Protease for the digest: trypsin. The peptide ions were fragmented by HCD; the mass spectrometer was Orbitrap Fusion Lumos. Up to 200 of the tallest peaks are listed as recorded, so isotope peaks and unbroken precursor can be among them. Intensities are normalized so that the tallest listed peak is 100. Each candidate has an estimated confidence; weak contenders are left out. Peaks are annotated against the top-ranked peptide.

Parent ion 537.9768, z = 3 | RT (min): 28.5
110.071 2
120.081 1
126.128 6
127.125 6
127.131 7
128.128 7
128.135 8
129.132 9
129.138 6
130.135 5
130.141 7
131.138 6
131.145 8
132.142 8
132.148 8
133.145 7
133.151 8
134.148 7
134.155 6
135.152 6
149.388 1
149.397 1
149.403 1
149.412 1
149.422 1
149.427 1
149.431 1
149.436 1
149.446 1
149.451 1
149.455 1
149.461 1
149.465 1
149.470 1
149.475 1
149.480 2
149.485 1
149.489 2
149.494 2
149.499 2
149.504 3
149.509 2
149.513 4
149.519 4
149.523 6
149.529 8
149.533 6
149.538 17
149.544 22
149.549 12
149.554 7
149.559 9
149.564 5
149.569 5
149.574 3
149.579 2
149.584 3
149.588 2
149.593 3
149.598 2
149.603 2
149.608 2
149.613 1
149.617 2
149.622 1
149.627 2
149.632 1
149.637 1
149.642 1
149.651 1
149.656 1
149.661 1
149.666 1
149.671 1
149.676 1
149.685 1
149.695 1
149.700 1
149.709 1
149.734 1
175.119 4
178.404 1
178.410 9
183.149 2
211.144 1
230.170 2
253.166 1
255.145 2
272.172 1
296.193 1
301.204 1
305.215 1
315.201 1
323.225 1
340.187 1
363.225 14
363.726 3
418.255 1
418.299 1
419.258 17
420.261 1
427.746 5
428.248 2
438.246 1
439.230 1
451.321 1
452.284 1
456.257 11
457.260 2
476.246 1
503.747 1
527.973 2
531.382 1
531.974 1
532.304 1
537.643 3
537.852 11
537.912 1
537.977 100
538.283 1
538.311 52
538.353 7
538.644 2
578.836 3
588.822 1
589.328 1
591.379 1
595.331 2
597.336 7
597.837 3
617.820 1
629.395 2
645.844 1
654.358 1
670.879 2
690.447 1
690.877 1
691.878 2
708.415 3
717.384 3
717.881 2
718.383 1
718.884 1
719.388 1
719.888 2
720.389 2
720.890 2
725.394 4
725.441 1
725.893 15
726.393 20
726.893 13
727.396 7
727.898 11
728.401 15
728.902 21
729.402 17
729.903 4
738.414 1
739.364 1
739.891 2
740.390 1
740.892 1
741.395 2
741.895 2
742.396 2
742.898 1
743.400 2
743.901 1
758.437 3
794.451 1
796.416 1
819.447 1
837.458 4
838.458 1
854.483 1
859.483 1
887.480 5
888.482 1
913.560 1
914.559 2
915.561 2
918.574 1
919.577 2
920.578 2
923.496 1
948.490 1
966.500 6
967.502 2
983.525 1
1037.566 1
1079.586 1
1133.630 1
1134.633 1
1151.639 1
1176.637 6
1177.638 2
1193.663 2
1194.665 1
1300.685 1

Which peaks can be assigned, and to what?
y1 +R (175.119); y2 +P (272.172); y4 +PS (456.257); y6 +LR (725.441); y6++ (363.225); y7 +E (854.483); y7++ (427.746); y8 +E (983.525); y10 +PL (1193.663); y10++ (597.336); b1 +(tmtpro)-N (419.258); b3 +PL (629.395); b4 +E (758.437); b5 +E (887.480); b7++ +LR (578.836); b9++ +PS (670.879); y2-NH3 (255.145); y4-H2O (438.246); y4-NH3 (439.230); y5-NH3 (595.331); y6-NH3 (708.415); y7-NH3 (837.458); y8-NH3 (966.500); y9-NH3 (1079.586); y10-NH3 (1176.637); y10-NH3++ (588.822); a5 (859.483); precursor-H2O+++ (531.974); precursor+++ (537.977); int(PLE) (340.187); int(PLEELR) (738.414); whole tag (305.215); tag reporter (126.128); tag reporter (127.125); tag reporter (127.131); tag reporter (128.128); tag reporter (128.135); tag reporter (129.132); tag reporter (129.138); tag reporter (130.135); tag reporter (130.141); tag reporter (131.138); tag reporter (131.145); tag reporter (132.142); tag reporter (132.148); tag reporter (133.145); tag reporter (133.151); tag reporter (134.148); tag reporter (134.155); tag reporter (135.152); y6++ M+1 (363.726); b1 M+1 (420.261); y7++ M+1 (428.248); y4 M+1 (457.260); precursor-H2O+++ M+1 (532.304); precursor+++ M+1 (538.311); precursor+++ M+2 (538.644); y10-NH3++ M+1 (589.328); y10++ M+1 (597.837); y7-NH3 M+1 (838.458); b5 M+1 (888.482); y8-NH3 M+1 (967.502); y10-NH3 M+1 (1177.638); y10 M+1 (1194.665)

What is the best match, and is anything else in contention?
(tmtpro)-NPLEELRPSPR, very strong

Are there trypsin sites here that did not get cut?
No missed cleavages.

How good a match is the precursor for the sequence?
m/z (calc) = 537.9761; error = +1.3 ppm.

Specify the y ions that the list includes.
y1, y2, y4, y6, y7, y8 and y10.

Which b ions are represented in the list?
b1, b3, b4, b5, b7 and b9.